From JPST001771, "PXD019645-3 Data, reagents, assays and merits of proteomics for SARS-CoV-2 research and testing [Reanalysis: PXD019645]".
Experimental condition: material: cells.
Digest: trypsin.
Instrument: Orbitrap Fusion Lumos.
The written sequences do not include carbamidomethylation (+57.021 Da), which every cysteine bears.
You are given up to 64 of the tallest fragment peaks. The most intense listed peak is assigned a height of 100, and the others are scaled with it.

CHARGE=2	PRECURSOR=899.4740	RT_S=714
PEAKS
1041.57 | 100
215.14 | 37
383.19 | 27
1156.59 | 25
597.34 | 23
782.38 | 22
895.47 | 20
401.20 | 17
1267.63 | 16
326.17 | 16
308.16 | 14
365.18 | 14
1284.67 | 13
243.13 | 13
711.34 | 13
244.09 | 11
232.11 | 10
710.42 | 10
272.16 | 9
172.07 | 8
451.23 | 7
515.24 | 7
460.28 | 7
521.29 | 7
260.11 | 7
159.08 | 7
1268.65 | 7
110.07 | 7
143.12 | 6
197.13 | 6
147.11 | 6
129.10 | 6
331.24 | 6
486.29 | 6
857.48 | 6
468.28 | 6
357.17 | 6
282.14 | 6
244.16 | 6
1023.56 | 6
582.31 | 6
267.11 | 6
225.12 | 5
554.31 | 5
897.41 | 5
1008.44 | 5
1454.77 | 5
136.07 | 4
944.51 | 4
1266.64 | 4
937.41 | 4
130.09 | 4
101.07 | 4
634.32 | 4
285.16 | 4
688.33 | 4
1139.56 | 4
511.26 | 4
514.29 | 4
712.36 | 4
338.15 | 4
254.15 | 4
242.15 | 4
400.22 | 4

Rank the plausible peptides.
EITGIQDPSFLHEALK (confident, 99%)

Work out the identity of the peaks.
147.11 [y1] | 331.24 [y3] | 460.28 [y4] | 597.34 [y5] | 710.42 [y6] | 857.48 [y7] | 944.51 [y8] | 1041.57 [y9] | 521.29 [y9++] | 1156.59 [y10] | 1284.67 [y11] | 1454.77 [y13] | 243.13 [b2] | 401.20 [b4] | 514.29 [b5] | 129.10 [y1-H2O] | 130.09 [y1-NH3] | 1023.56 [y9-H2O] | 1139.56 [y10-NH3] | 1266.64 [y11-H2O] | 1267.63 [y11-NH3] | 634.32 [y11-NH3++] | 225.12 [b2-H2O] | 326.17 [b3-H2O] | 383.19 [b4-H2O] | 215.14 [a2] | 486.29 [a5] | 159.08 [int. TG] | 242.15 [int. IQ] | 244.09 [int. QD] | 254.15 [int. ITG-H2O] | 267.11 [int. HE] | 272.16 [int. ITG] | 338.15 [int. HEA] | 357.17 [int. IQD] | 400.22 [int. TGIQ] | 451.23 [int. LHEA] | 582.31 [int. PSFLH] | 711.34 [int. PSFLHE] | 101.07 [imm(Q)] | 110.07 [imm(H)]

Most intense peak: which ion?
m/z 1041.57, ion y9, the last 9 residues (PSFLHEALK), charge 1+.

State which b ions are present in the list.
b2, b4 and b5.

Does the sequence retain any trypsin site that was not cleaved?
No, none.

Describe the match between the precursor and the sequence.
m/z calculated: 899.4727. Resulting error: +1.4 ppm.